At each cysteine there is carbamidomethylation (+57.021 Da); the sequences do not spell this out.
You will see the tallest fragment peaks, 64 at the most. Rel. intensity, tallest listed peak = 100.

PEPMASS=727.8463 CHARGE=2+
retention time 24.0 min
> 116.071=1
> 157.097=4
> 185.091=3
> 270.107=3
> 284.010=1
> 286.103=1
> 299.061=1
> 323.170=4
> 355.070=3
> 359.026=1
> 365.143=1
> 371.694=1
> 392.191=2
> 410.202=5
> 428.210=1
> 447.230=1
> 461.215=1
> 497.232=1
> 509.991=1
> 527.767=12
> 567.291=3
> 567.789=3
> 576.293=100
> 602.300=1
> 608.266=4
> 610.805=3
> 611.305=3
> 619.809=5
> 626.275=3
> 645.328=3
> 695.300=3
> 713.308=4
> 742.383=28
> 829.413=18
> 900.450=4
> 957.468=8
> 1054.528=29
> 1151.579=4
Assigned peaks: 447.23 is y4, 645.33 is y6, 742.38 is y7, 371.69 is y7++, 829.41 is y8, 900.45 is y9, 957.47 is y10, 1054.53 is y11, 527.77 is y11++, 1151.58 is y12, 576.29 is y12++, 619.81 is y13++, 626.28 is b7, 713.31 is b8, 567.29 is y12-H2O++, 610.81 is y13-H2O++, 286.10 is b3-H2O, 608.27 is b7-H2O, 695.30 is b8-H2O, 157.10 is int(SP-CO), 185.09 is int(SP), 323.17 is int(PPGA), 410.20 is int(PPGAS), 567.79 is y12-H2O++ isotope, 611.31 is y13-H2O++ isotope
Match: Q[+0.9840]SSPPGASPPTGTNR (99%)
Chemical formula: C59H95N19O24
Calculated monoisotopic mass: 1453.6797 Da
Error: -1.2 ppm
Organism: Homo sapiens
Neutral mass: 1453.678 Da
Residues whose order the peaks leave open: Q1-S2, P10-T11, G12-R15

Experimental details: The material is from Homo sapiens. Fragmentation used: HCD.